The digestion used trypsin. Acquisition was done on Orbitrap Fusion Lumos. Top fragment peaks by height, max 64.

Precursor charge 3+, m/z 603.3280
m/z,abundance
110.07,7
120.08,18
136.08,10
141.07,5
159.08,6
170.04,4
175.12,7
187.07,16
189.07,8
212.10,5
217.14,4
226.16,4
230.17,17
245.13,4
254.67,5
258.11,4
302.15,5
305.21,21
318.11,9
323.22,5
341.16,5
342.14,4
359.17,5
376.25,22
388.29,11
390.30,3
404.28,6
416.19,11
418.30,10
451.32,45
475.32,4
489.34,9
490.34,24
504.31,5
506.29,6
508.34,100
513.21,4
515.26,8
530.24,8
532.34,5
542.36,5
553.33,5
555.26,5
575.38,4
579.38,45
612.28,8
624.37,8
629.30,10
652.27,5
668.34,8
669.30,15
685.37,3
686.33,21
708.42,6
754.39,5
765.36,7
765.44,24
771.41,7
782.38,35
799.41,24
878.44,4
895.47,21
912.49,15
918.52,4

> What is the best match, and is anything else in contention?
NPFGNVGLLMGEAGK(+304.21) (very high)

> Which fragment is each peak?
120.08 Imm-F, 159.08 internal-GE-CO, 187.07 internal-GE, 189.07 internal-MG, 212.10 b(2), 226.16 y(1)++, 245.13 internal-PF, 254.67 y(2)++, 258.11 internal-GEA, 302.15 internal-PFG, 305.21 tag ion, 318.11 internal-MGE, 341.16 b(3)-H2O, 342.14 b(3)-NH3, 359.17 b(3), 416.19 b(4), 451.32 y(1), 508.34 y(2), 513.21 b(5)-NH3, 515.26 internal-PFGNV, 530.24 b(5), 579.38 y(3), 612.28 b(6)-NH3, 629.30 b(6), 669.30 b(7)-NH3, 686.33 b(7), 708.42 y(4), 765.44 y(5), 771.41 a(8), 782.38 b(8)-NH3, 799.41 b(8), 895.47 b(9)-NH3, 912.49 b(9)